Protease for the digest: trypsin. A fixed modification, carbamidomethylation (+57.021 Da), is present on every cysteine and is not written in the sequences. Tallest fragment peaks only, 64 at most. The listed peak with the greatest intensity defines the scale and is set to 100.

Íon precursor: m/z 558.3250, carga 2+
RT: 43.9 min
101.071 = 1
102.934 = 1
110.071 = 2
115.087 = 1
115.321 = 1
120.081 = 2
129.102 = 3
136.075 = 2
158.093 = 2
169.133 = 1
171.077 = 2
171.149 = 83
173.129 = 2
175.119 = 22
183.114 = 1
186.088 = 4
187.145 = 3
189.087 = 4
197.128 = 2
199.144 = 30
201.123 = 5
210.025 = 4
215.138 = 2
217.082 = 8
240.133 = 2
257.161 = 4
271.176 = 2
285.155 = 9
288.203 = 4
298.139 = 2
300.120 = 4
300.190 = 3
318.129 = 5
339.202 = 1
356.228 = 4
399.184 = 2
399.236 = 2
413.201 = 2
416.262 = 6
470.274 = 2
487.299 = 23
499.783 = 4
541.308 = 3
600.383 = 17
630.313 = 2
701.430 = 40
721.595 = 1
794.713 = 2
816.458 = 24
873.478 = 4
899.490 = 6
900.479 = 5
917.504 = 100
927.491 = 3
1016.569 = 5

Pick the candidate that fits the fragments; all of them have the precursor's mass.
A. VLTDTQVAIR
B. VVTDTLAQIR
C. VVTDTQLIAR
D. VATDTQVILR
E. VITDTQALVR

VVTDTLAQIR (B).

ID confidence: 0.99
Matched peaks: 917.504 y8, 171.149 a2, 701.430 y6, 199.144 b2, 816.458 y7, 487.299 y4, 175.119 y1, 600.383 y5, 217.082 int(TD), 416.262 y3, 899.490 y8-H2O, 1016.569 y9, 201.123 int(VT), 900.479 y8-NH3, 318.129 int(TDT), 189.087 int(TD-CO), 499.783 y9-H2O++, 288.203 y2, 300.120 int(TDT-H2O), 187.145 int(TL-CO), 300.190 b3, 399.236 y3-NH3, 271.176 y2-NH3, 470.274 y4-NH3, 158.093 y1-NH3, 173.129 int(VT-CO), 197.128 int(TL-H2O), 215.138 int(TL), 183.114 int(VT-H2O), 101.071 Imm-Q